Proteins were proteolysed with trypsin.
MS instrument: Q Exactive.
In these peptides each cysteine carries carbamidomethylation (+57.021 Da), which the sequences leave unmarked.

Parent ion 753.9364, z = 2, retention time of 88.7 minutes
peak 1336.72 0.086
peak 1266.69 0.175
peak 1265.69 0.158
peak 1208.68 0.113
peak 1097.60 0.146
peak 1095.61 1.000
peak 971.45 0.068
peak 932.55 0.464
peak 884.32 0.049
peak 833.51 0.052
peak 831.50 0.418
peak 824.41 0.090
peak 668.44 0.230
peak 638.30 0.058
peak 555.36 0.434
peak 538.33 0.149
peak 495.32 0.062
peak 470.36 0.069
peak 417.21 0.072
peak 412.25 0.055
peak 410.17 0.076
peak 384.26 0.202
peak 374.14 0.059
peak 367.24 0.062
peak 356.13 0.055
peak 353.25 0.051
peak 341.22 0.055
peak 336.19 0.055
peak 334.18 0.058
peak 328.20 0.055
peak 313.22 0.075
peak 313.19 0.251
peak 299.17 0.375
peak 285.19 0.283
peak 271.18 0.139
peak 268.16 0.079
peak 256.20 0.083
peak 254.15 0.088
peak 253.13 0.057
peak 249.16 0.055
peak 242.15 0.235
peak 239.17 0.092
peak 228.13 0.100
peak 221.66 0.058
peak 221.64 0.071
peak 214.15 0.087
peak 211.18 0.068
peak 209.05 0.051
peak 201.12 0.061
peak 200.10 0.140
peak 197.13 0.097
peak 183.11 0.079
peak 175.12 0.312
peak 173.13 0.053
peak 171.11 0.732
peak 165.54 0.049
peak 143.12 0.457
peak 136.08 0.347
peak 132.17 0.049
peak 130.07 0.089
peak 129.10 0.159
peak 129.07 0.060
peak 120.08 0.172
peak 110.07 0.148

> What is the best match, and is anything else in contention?
VAAGIYTYLPLGLR (almost certain)

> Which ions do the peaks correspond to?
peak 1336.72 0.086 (?)
peak 1266.69 0.175 (?)
peak 1265.69 0.158 (?)
peak 1208.68 0.113 (?)
peak 1097.60 0.146 (?)
peak 1095.61 1.000 (y9)
peak 971.45 0.068 (?)
peak 932.55 0.464 (y8)
peak 884.32 0.049 (?)
peak 833.51 0.052 (?)
peak 831.50 0.418 (y7)
peak 824.41 0.090 (?)
peak 668.44 0.230 (y6)
peak 638.30 0.058 (?)
peak 555.36 0.434 (y5)
peak 538.33 0.149 (y5-NH3)
peak 495.32 0.062 (?)
peak 470.36 0.069 (?)
peak 417.21 0.072 (?)
peak 412.25 0.055 (b5)
peak 410.17 0.076 (?)
peak 384.26 0.202 (a5)
peak 374.14 0.059 (?)
peak 367.24 0.062 (?)
peak 356.13 0.055 (?)
peak 353.25 0.051 (?)
peak 341.22 0.055 (?)
peak 336.19 0.055 (?)
peak 334.18 0.058 (internal GIY)
peak 328.20 0.055 (y3-NH3)
peak 313.22 0.075 (?)
peak 313.19 0.251 (internal AAGI)
peak 299.17 0.375 (b4)
peak 285.19 0.283 (?)
peak 271.18 0.139 (y2-NH3)
peak 268.16 0.079 (internal PLG)
peak 256.20 0.083 (?)
peak 254.15 0.088 (?)
peak 253.13 0.057 (?)
peak 249.16 0.055 (?)
peak 242.15 0.235 (b3)
peak 239.17 0.092 (?)
peak 228.13 0.100 (?)
peak 221.66 0.058 (?)
peak 221.64 0.071 (?)
peak 214.15 0.087 (a3)
peak 211.18 0.068 (?)
peak 209.05 0.051 (?)
peak 201.12 0.061 (?)
peak 200.10 0.140 (internal AAG)
peak 197.13 0.097 (?)
peak 183.11 0.079 (?)
peak 175.12 0.312 (y1)
peak 173.13 0.053 (?)
peak 171.11 0.732 (b2)
peak 165.54 0.049 (?)
peak 143.12 0.457 (a2)
peak 136.08 0.347 (immonium Y)
peak 132.17 0.049 (?)
peak 130.07 0.089 (?)
peak 129.10 0.159 (?)
peak 129.07 0.060 (internal AG)
peak 120.08 0.172 (?)
peak 110.07 0.148 (?)

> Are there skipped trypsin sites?
There are none.

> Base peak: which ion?
m/z 1095.61 is assigned as y9, that is, the last 9 residues (YTYLPLGLR), charge 1+.

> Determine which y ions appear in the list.
y1, y5, y6, y7, y8 and y9.